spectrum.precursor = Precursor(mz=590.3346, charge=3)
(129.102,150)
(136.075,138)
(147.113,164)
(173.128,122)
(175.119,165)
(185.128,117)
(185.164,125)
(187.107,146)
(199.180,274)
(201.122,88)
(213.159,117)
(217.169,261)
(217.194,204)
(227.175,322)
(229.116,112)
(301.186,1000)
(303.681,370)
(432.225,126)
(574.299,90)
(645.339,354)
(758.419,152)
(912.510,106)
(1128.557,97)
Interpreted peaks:
y1+ +K: 147.113
y3+ +PG: 301.186
y4+ +M: 432.225
y6+ +AA: 574.299
y7+ +A: 645.339
y8+ +L: 758.419
b2+ +LL: 227.175
b9+: 912.510
y1-H2O+: 129.102
y2-NH3+: 187.107
a2+: 199.180
int LA: 185.128
int LV-CO: 185.164
int VE-CO: 201.122
int LV: 213.159
int VE: 229.116
ID: LLLVETGGEVLAAAMPGK
Reliability: high
Alternative assignments: none in contention
PTMs: none | Molecular formula: C79H137N19O24S | Share of listed intensity explained: 72% | Protein match: CDP-diacylglycerol--glycerol-3-phosphate 3-phosphatidyltransferase (pgsA, A0AAX1K1W0) | Precursor neutral mass: 1767.982 Da | Stretches of unproven order: L3-E9, P16-G17

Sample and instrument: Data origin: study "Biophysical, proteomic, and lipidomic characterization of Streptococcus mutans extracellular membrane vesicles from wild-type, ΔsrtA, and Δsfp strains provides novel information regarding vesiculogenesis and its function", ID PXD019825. Origin (species): Streptococcus mutans serotype C. Conditions of this sample: material: cytoplasmic membrane; medium: Terleckyj defined medium; genotype: wild type. Protease for the digest: trypsin. Instrument for these spectra: Q Exactive HF.